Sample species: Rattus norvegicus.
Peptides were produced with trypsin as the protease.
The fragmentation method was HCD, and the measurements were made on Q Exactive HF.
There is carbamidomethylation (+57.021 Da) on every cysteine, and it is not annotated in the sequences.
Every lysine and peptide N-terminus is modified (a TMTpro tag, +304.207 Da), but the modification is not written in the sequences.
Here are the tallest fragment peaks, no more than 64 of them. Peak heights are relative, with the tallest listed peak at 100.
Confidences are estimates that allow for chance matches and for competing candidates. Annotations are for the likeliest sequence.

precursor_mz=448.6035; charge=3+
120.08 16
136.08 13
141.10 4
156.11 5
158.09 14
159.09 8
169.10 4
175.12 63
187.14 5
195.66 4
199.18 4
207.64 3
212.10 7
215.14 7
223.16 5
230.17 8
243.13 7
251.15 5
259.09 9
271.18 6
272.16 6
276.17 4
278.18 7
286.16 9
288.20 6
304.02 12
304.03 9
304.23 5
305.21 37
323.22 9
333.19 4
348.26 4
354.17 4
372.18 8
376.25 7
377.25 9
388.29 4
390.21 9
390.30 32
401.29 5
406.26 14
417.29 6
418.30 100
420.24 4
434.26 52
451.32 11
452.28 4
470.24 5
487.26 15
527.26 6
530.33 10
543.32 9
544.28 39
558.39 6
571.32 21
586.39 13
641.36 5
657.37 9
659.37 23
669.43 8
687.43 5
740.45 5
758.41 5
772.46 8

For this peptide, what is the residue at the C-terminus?
Arginine, symbol R.

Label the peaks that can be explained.
b1 418.30; y1 175.12; y5 544.28; whole tag 305.21; a1 390.30; y4 487.26; y1-NH3 158.09; b3 586.39; y6 657.37; y3 390.21; b4-H2O 669.43; int. PN 212.10; int. TL 215.14; y5-NH3 527.26; a3 558.39; int. TL-CO 187.14; b4 687.43; y7 758.41; y4-NH3 470.24; int. PA 169.10; y2 276.17; int. PA-CO 141.10

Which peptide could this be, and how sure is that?
IPATLGPNTR [high, 99%]
Probably mixed in: EHIEELLR/3 at m/z 448.26, with y2 288.20; y3 401.29; y4 530.33; b2 571.32; y5 659.37; y6 772.46